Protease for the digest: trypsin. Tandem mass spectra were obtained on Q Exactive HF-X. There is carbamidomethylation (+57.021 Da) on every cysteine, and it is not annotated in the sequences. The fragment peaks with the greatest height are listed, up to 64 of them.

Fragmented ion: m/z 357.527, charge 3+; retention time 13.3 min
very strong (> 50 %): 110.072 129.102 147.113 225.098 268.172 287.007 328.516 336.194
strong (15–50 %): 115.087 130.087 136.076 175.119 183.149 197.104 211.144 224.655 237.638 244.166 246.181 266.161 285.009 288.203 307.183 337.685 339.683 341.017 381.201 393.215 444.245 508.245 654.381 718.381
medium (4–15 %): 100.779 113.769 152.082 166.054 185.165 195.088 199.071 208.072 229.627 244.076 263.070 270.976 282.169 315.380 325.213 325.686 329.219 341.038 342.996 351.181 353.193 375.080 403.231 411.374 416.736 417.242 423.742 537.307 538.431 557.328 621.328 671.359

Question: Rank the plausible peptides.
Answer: SHKPLDM[Oxidation]VK
Conf.: 0.99
Also possible: none

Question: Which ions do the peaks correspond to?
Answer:
- 110.072: imm H
- 129.102: y1-H2O
- 130.087: y1-NH3
- 147.113: y1
- 197.104: a2
- 225.098: b2
- 246.181: y2
- 282.169: b5++
- 328.516: y8+++
- 329.219: y3-CH4SO
- 336.194: precursor-CH4SO+++
- 339.683: b6++
- 351.181: y6-NH3++
- 353.193: b3
- 393.215: y3
- 423.742: y7++
- 444.245: y4-CH4SO
- 508.245: y4
- 557.328: y5-CH4SO
- 621.328: y5
- 654.381: y6-CH4SO
- 718.381: y6